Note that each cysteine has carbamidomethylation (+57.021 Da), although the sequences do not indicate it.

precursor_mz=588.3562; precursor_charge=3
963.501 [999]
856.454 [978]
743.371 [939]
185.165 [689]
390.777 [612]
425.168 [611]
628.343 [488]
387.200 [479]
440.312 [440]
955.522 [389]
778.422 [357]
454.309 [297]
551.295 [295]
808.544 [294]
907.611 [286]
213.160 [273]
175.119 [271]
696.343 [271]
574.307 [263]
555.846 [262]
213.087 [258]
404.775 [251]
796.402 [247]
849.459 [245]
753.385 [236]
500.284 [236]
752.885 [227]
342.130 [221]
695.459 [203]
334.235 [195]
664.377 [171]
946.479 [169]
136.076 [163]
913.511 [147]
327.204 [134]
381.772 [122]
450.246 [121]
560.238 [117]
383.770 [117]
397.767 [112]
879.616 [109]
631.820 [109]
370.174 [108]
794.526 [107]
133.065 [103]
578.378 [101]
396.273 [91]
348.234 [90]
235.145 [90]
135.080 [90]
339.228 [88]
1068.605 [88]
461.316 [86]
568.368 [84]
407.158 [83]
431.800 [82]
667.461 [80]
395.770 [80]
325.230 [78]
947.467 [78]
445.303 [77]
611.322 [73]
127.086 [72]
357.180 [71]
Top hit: LRKPTVLVIDQIPDR (firm, 99%)
Mods: none | Intensity explained: 41% | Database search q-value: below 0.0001 | Protein: Acyl-AMP synthetase (fadD31, I6Y7V6) | Position in protein: 166-180 | Species: Mycobacterium tuberculosis | Precursor neutral mass: 1762.047 Da | Residues the ladder does not order: L1-V6, P13-D14
Interpreted peaks:
175.119	y1
387.200	y3
500.284	y4
628.343	y5
743.371	y6
856.454	y7
955.522	y8
1068.605	y9
695.459	b6
348.234	b6++
808.544	b7
404.775	b7++
907.611	b8
454.309	b8++
568.368	b10++
370.174	y3-NH3
611.322	y5-NH3
127.086	b2-NH3++
578.378	b5-H2O
339.228	b6-H2O++
395.770	b7-H2O++
445.303	b8-H2O++
667.461	a6
879.616	a8
357.180	int(IDQ)
Further peaks fit a co-eluting peptide: VINANLTGAFR (2+, m/z 588.33): b2 213.160, b3 327.204, y4 450.246, y5 551.295, y6 664.377, y7 778.422, y8 849.459, y9 963.501

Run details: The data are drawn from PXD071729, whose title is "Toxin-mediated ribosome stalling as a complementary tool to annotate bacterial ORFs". This one is from Mycobacterium tuberculosis H37Rv. Enzyme: trypsin. The instrument was Orbitrap Eclipse.